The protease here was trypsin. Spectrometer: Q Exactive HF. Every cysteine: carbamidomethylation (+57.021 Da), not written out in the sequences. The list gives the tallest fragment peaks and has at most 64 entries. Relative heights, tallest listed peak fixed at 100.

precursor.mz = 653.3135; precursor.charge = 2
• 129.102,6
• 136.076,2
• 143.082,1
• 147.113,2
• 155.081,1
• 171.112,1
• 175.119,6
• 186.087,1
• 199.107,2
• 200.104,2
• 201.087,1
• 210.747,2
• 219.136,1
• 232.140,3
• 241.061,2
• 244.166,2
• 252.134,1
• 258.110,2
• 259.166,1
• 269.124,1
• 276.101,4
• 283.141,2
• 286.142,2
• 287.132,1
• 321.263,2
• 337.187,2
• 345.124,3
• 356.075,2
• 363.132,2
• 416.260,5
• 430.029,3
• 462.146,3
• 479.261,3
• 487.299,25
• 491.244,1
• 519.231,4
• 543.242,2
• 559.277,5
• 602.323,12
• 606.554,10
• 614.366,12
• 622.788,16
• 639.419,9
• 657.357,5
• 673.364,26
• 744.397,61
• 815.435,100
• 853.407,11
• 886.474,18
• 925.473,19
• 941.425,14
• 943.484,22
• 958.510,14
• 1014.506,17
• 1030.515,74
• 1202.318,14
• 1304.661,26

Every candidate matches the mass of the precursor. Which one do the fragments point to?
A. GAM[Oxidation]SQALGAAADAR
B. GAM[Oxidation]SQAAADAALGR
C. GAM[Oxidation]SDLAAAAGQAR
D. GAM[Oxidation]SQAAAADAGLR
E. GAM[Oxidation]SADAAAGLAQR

Candidate B: GAM[Oxidation]SQAAADAALGR.

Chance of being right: 0.99
Interpreted peaks: y9+ 815.435 | y11+ 1030.515 | y8+ 744.397 | y7+ 673.364 | y5+ 487.299 | y10+ 943.484 | y10-H2O+ 925.473 | y6+ 602.323 | y1+ 175.119 | y4+ 416.260 | b3+ 276.101 | y2+ 232.140 | b4-H2O+ 345.124 | b4+ 363.132 | y7++ 337.187 | int AAD 258.110 | int QA 200.104 | int SQA-H2O 269.124 | int AA 143.082 | int LG 171.112 | int SQA 287.132